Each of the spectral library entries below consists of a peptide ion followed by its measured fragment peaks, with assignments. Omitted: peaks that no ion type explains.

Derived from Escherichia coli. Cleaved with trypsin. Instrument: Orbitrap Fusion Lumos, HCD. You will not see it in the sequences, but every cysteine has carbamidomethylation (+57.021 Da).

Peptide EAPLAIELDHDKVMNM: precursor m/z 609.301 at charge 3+
• 150.059 ... 1.1 <y1>
• 157.134 ... 2.1 <internal LA-CO>
• 173.093 ... 6.4 <a2>
• 183.077 ... 3.4 <b2-H2O>
• 183.150 ... 7.7 <internal PL-CO>
• 185.129 ... 1.4 <internal LA>
• 201.088 ... 3.4 <b2>
• 211.145 ... 4.2 <internal PL>
• 243.135 ... 1.1 <internal IE>
• 246.092 ... 1.3 <y2-H2O>
• 247.075 ... 1.4 <y2-NH3>
• 264.102 ... 2.8 <y2>
• 280.130 ... 7.8 <b3-H2O>
• 282.182 ... 3.3 <internal APL>
• 393.215 ... 8.1 <b4-H2O>
• 395.143 ... 1.6 <y3>
• 395.267 ... 1.2 <internal PLAI>
• 437.700 ... 1.2 <y7^2+>
• 464.252 ... 9.1 <b5-H2O>
• 524.309 ... 1.1 <internal PLAIE>
• 542.607 ... 100.0 <y14^3+>
• 551.757 ... 2.9 <y9^2+>
• 577.336 ... 2.3 <b6-H2O>
• 603.297 ... 5.3 <p-H2O^3+>
• 607.273 ... 2.3 <y10-H2O^2+>
• 616.278 ... 15.4 <y10^2+>
• 672.820 ... 24.3 <y11^2+>
• 699.827 ... 1.1 <y12-NH3^2+>
• 708.339 ... 29.2 <y12^2+>
• 737.336 ... 1.4 <y6>
• 764.881 ... 11.4 <y13^2+>
• 804.895 ... 1.7 <y14-NH3^2+>
• 813.407 ... 23.0 <y14^2+>
• 874.392 ... 1.8 <y7>
• 989.421 ... 1.4 <y8>
• 1102.502 ... 1.2 <y9>
• 1231.547 ... 1.8 <y10>
Probability correct: 99%